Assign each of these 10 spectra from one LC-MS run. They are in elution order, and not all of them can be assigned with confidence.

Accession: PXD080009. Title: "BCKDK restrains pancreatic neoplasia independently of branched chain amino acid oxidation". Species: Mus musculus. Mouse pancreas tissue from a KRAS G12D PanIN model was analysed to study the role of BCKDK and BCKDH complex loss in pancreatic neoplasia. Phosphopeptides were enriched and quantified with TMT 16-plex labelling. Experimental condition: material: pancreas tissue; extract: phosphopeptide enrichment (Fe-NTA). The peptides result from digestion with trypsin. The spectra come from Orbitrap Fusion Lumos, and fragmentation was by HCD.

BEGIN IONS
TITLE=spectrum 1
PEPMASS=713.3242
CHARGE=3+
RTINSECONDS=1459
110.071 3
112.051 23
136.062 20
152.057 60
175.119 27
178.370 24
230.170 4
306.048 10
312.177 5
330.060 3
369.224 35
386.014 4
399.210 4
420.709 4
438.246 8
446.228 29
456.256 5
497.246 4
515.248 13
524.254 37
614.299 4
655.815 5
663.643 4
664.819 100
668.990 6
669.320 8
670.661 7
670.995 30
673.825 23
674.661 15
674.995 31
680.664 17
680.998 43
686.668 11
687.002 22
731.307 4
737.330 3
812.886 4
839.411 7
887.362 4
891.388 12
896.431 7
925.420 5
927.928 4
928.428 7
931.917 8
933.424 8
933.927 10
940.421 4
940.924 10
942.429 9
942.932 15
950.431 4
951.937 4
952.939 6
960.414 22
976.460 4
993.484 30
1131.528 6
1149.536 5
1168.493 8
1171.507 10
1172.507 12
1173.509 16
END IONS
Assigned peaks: 175.12: y1, 312.18: y2, 399.21: y3, 614.30: y5, 839.41: y7, 896.43: y8, 993.48: y9, 497.25: y9++, 446.23: b5++, 976.46: y9-NH3, 1149.54: y11-H3PO4, 524.25: b7-H3PO4++, 680.66: prec-H3PO4+++, 110.07: H immonium
Call: [TMTpro]-GREEDSS[Phospho]PGPQSQSHR, probability 0.85; [TMTpro]-GREEDS[Phospho]SPGPQSQSHR, probability 0.15
The site of the modification is ambiguous.

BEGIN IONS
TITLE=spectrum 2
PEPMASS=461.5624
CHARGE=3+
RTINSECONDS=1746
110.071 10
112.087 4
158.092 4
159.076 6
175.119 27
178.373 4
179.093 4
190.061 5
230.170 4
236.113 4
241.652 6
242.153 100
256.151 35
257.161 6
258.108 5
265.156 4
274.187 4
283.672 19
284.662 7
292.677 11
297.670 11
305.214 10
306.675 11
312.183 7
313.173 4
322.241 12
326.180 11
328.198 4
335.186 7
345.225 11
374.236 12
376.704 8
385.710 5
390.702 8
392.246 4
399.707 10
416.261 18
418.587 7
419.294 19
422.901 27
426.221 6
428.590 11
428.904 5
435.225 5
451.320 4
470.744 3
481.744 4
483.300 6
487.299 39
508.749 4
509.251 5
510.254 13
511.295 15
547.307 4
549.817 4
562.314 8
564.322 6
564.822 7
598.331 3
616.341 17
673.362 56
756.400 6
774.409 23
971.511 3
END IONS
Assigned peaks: 175.12: y1, 274.19: y2, 345.23: y3, 416.26: y4, 487.30: y5, 616.34: y6, 673.36: y7, 774.41: y8, 158.09: y1-NH3, 257.16: y2-NH3, 328.20: y3-NH3, 598.33: y6-H2O, 756.40: y8-H2O, 511.30: b2-H3PO4, 256.15: b2-H3PO4++, 306.68: b3-H3PO4++, 335.19: b4-H3PO4++, 399.71: b5-H3PO4++, 435.23: b6-H3PO4++, 470.74: b7-H3PO4++, 428.90: prec-H3PO4+++, 159.08: int TG, 258.11: int GEA, 110.07: H immonium, 112.09: R-NH3 immonium, 305.21: cleaved tag
Call: [TMTpro]-S[Phospho]HTGEAAAVR, probability 0.99

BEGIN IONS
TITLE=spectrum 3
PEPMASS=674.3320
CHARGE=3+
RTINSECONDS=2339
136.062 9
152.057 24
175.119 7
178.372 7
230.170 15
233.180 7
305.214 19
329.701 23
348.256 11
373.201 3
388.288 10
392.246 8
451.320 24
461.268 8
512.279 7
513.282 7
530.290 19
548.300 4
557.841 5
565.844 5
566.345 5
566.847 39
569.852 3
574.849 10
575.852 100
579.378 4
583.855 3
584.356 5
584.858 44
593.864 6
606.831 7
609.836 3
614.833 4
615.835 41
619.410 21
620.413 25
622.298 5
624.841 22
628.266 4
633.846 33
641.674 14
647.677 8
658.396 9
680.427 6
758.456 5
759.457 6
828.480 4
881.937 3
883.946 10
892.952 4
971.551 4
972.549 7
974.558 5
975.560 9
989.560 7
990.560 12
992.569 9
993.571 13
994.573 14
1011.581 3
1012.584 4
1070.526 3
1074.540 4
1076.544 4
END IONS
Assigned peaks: 451.32: y1, 579.38: y2, 680.43: y3, 658.40: b3-H3PO4, 329.70: b3-H3PO4++, 622.30: b8-H3PO4++, 641.67: prec-H3PO4+++, 305.21: cleaved tag
Call: [TMTpro]-RQS[Phospho]PEEDDTQK[TMTpro], probability 0.90

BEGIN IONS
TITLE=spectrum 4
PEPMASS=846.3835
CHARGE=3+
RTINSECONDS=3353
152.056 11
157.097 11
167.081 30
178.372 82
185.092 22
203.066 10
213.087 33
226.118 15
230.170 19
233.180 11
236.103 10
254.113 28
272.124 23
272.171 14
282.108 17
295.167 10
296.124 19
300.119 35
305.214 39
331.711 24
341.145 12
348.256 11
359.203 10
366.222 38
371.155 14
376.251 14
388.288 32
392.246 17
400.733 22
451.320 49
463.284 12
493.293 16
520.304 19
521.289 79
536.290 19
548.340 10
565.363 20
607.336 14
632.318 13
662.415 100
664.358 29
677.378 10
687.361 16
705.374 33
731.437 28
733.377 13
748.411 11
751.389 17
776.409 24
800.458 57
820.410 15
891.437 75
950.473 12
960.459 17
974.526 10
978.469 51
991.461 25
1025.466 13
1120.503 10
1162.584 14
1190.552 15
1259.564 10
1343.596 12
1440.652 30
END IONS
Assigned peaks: 451.32: y1, 565.36: y2, 662.42: y3, 331.71: y3++, 392.25: b1, 521.29: b2, 705.37: b4, 776.41: b5, 891.44: b6, 978.47: b7, 1190.55: b9, 548.34: y2-NH3, 731.44: y4-H3PO4, 366.22: y4-H3PO4++, 1162.58: y8-H3PO4, 687.36: b4-H2O, 960.46: b7-H2O, 1259.56: b10-H2O, 493.29: a2, 677.38: a4, 748.41: a5, 950.47: a7, 157.10: int PS-CO, 167.08: int PS-H2O, 185.09: int PS, 203.07: int DS, 213.09: int PD, 254.11: int SPS-H2O, 272.12: int SPS, 282.11: int DSP-H2O, 300.12: int DSP, 371.16: int PSAD, 305.21: cleaved tag
Call: [TMTpro]-SEPSADSPDSPSSC[Carbamidomethyl]S[Phospho]PNK[TMTpro], probability 0.95

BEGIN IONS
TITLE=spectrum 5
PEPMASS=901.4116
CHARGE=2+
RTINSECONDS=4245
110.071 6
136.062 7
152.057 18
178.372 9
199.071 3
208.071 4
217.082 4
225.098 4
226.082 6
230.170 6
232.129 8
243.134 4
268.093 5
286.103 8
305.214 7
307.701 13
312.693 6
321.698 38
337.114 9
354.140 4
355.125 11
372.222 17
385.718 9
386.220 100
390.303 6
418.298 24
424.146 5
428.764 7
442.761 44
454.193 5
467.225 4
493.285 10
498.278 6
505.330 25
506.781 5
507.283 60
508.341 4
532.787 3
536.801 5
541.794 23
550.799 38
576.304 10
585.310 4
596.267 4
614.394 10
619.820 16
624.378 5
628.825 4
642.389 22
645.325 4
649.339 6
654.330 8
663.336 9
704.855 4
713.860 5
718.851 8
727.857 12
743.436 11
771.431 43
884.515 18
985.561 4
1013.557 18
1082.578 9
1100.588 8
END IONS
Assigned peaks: 232.13: y2, 418.30: b1, 505.33: b2, 642.39: b3, 771.43: b4, 884.52: b5, 1013.56: b6, 507.28: b6++, 1100.59: b7, 550.80: b7++, 624.38: b3-H2O, 498.28: b6-H2O++, 1082.58: b7-H2O, 541.79: b7-H2O++, 585.31: b8-H3PO4++, 628.83: b9-H3PO4++, 390.30: a1, 614.39: a3, 743.44: a4, 985.56: a6, 199.07: int ES-H2O, 217.08: int ES, 225.10: int SH, 243.13: int EL, 354.14: int SHE, 467.23: int SHEL, 110.07: H immonium, 305.21: cleaved tag
Call: [TMTpro]-ISHELESS[Phospho]SSEVN, probability 0.60; [TMTpro]-ISHELESSS[Phospho]SEVN, probability 0.25; [TMTpro]-ISHELES[Phospho]SSSEVN, probability 0.10
The site of the modification is ambiguous.

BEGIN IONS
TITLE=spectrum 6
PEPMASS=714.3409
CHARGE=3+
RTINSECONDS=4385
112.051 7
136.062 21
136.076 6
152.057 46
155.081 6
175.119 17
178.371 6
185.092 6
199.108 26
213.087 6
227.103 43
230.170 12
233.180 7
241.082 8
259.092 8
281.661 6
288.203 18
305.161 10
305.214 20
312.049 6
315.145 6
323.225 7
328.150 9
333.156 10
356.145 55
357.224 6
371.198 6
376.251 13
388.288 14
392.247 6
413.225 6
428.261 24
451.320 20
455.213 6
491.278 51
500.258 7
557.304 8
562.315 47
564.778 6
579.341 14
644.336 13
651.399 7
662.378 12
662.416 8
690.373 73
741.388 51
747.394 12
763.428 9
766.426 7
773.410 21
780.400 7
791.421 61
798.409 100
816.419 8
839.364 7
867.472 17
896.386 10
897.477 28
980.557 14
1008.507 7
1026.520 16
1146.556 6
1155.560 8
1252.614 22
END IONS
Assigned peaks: 175.12: y1, 288.20: y2, 839.36: y7, 896.39: y8, 376.25: b1, 491.28: b2, 562.32: b3, 690.37: b4, 791.42: b5, 1146.56: b8, 357.22: y3-H3PO4, 428.26: y4-H3PO4, 557.30: y5-H3PO4, 644.34: y6-H3PO4, 741.39: y7-H3PO4, 371.20: y7-H3PO4++, 798.41: y8-H3PO4, 897.48: y9-H3PO4, 1026.52: y10-H3PO4, 1155.56: y11-H3PO4, 1252.61: y12-H3PO4, 773.41: b5-H2O, 662.38: a4, 763.43: a5, 155.08: int GP, 185.09: int PS, 199.11: int TP, 227.10: int PE, 241.08: int EE-H2O, 259.09: int EE, 328.15: int TPE, 356.15: int PEE, 455.21: int PEEV, 305.21: cleaved tag
Call: [TMTpro]-ADAQTPEEVGPSEAS[Phospho]LR, probability 0.99

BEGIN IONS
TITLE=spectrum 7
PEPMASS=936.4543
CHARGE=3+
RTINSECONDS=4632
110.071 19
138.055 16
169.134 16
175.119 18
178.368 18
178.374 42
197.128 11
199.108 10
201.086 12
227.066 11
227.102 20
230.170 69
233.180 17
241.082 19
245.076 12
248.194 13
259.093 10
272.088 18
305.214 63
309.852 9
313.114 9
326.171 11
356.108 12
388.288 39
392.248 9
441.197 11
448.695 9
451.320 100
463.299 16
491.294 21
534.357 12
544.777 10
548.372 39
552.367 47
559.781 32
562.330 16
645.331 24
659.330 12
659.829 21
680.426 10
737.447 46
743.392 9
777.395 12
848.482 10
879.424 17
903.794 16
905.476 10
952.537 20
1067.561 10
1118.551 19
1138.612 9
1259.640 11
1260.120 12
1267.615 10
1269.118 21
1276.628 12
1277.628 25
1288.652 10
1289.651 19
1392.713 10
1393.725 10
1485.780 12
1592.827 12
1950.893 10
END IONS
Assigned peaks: 451.32: y1, 552.37: y2, 680.43: y3, 737.45: y4, 952.54: y6, 1067.56: y7, 491.29: b1, 562.33: b2, 534.36: y2-H2O, 848.48: y5-NH3, 1118.55: b7-H3PO4, 559.78: b7-H3PO4++, 659.33: b10-H3PO4++, 879.42: b14-H3PO4++, 463.30: a1, 903.79: prec-H3PO4+++, 326.17: int PVE, 441.20: int PVED, 305.21: cleaved tag
Call: [TMTpro]-WAS[Phospho]SREDAGAPVEDSQGQTK[TMTpro], probability 0.50; [TMTpro]-WASS[Phospho]REDAGAPVEDSQGQTK[TMTpro], probability 0.45
The site of the modification is ambiguous.

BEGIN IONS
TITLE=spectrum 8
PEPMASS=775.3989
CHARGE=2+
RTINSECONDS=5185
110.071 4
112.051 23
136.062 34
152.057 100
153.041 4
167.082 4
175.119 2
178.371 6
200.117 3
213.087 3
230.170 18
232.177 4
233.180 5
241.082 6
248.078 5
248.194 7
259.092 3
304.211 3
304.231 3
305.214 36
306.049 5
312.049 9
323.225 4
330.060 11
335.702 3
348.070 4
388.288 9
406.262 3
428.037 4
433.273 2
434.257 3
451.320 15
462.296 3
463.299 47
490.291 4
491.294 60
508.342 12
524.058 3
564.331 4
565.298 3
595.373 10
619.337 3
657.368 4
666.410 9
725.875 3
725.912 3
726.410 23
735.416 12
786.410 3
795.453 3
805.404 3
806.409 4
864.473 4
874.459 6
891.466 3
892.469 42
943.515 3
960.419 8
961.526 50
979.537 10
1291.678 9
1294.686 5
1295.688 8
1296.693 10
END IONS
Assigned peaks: 451.32: y1, 508.34: y2, 595.37: y3, 666.41: y4, 795.45: y5, 491.29: b1, 864.47: y6-H3PO4, 961.53: y7-H3PO4, 657.37: b3-H3PO4, 786.41: b4-H3PO4, 463.30: a1, 726.41: prec-H3PO4++, 305.21: cleaved tag
Call: [TMTpro]-WPS[Phospho]EASGK[TMTpro], probability 0.99

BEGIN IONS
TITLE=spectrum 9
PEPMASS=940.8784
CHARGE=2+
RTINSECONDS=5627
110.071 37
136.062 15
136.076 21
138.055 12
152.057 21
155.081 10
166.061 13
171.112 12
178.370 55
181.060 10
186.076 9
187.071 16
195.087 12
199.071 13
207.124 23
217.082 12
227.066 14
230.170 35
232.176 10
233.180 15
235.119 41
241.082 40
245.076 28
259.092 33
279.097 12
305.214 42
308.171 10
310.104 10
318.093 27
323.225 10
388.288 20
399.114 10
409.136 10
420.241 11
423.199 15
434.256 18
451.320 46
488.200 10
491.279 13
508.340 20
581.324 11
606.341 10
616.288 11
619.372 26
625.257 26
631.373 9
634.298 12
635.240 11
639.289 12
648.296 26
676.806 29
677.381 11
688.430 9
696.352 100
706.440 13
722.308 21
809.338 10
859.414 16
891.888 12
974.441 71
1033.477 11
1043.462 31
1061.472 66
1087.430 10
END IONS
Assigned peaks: 434.26: b1, 581.32: b2, 696.35: b3, 859.41: b4, 974.44: b5, 1061.47: b6, 648.30: b8++, 676.81: b9++, 318.09: y3-H3PO4, 488.20: y5-H3PO4, 625.26: y6-H3PO4, 722.31: y7-H3PO4, 809.34: y8-H3PO4, 1087.43: y10-H3PO4, 1043.46: b6-H2O, 639.29: b8-H2O++, 1033.48: a6, 891.89: prec-H3PO4++, 171.11: int GL, 195.09: int HG, 207.12: int PH-CO, 235.12: int PH, 279.10: int DY, 308.17: int HGL, 423.20: int HGLD, 110.07: H immonium, 136.08: Y immonium, 305.21: cleaved tag
Call: [TMTpro]-EFDYDSPHGLDS[Phospho]D, probability 0.99

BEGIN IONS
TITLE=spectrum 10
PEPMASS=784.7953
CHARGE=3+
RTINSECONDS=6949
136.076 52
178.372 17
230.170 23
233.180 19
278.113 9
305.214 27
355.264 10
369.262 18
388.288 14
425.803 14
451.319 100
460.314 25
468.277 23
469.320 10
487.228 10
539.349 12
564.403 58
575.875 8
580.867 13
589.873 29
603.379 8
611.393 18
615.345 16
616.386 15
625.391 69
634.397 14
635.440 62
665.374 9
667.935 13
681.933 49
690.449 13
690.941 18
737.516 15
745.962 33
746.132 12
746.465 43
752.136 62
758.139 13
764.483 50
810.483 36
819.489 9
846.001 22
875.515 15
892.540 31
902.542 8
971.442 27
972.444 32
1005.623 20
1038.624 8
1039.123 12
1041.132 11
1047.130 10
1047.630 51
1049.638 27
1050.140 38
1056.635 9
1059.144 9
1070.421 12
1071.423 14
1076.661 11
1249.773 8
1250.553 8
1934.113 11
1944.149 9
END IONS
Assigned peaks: 451.32: y1, 564.40: y2, 635.44: y3, 764.48: y4, 892.54: y5, 1005.62: y6, 1076.66: y7, 737.52: b1, 369.26: b1++, 425.80: b2++, 746.47: y4-H2O, 875.52: y5-NH3, 460.31: b3-H3PO4++, 539.35: b5-H3PO4++, 589.87: b6-H3PO4++, 1249.77: b7-H3PO4, 625.39: b7-H3PO4++, 665.37: b7-H2O++, 681.93: b8-H3PO4++, 745.96: b9-H3PO4++, 810.48: b10-H3PO4++, 846.00: b11-H3PO4++, 902.54: b12-H3PO4++, 752.14: prec-H3PO4+++, 305.21: cleaved tag
Call: [TMTpro]-K[TMTpro]IS[Phospho]GTTALQEALK[TMTpro], probability 0.55; [TMTpro]-K[TMTpro]ISGT[Phospho]TALQEALK[TMTpro], probability 0.45
The site of the modification is ambiguous.